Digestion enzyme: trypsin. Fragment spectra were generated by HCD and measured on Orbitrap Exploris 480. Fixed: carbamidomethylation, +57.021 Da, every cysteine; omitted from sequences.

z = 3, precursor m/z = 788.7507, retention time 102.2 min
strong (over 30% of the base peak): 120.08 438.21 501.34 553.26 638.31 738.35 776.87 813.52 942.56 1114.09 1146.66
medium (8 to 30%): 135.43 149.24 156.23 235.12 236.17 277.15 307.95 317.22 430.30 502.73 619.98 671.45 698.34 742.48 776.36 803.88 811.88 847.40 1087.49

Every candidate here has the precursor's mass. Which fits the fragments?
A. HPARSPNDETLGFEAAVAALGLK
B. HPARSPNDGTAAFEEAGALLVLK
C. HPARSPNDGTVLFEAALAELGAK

A, i.e. HPARSPNDETLGFEAAVAALGLK. The b and y ion matches total 17 for A, 3 for B and 3 for C.

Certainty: near certain, 99%
Identified fragments: 120.08 [imm F] | 235.12 [b2] | 317.22 [y3] | 430.30 [y4] | 438.21 [b8²⁺] | 501.34 [y5] | 502.73 [b9²⁺] | 553.26 [b10²⁺] | 638.31 [b12²⁺] | 671.45 [y7] | 742.48 [y8] | 776.36 [b14²⁺] | 776.87 [b14²⁺ M+1] | 811.88 [b15²⁺] | 813.52 [y9] | 847.40 [b16²⁺] | 942.56 [y10] | 1087.49 [b10-H2O] | 1114.09 [y22²⁺] | 1146.66 [y12]